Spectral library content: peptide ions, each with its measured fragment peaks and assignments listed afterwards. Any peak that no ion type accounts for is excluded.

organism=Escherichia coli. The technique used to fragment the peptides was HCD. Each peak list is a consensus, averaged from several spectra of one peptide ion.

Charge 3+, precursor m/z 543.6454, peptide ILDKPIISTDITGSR
175.119 37 y(1)
199.181 72 a(2)
227.176 29 b(2)
319.173 34 y(3)
324.227 16 PII internal
420.220 100 y(4)
533.305 56 y(5)
648.333 56 y(6)
680.442 28 b(6)
749.376 28 y(7)
836.411 68 y(8)
949.495 23 y(9)
1096.625 16 b(10)
1159.635 25 y(11)
Certainty: almost certain, 99%

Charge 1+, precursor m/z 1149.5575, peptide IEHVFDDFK
84.081 2 imm. K-NH3
110.072 39 imm. H
120.081 5 imm. F
129.102 7 y(1)-H2O
147.113 8 y(1)
209.139 11 HV-CO internal
215.140 1 a(2)
219.149 1 VF-CO internal
237.134 27 HV internal
247.145 1 VF internal
249.099 2 EH-H2O internal
267.110 7 EH internal
294.180 18 y(2)
348.166 2 EHV-H2O internal
366.178 9 EHV internal
380.192 100 b(3)
384.203 3 HVF internal
409.208 7 y(3)
451.265 16 a(4)
477.199 7 VFDD internal
479.260 55 b(4)
499.228 9 HVFD internal
513.242 2 EHVF internal
524.237 10 y(4)
598.337 7 a(5)
626.328 20 b(5)
653.291 1 y(5)-H2O
671.303 54 y(5)
741.357 19 b(6)
770.371 24 y(6)
856.380 31 b(7)
889.420 2 y(7)-H2O
907.430 21 y(7)
975.459 7 a(8)
1003.454 15 b(8)
1036.478 2 y(8)
1131.548 9 p-H2O
Certainty: almost certain, 99%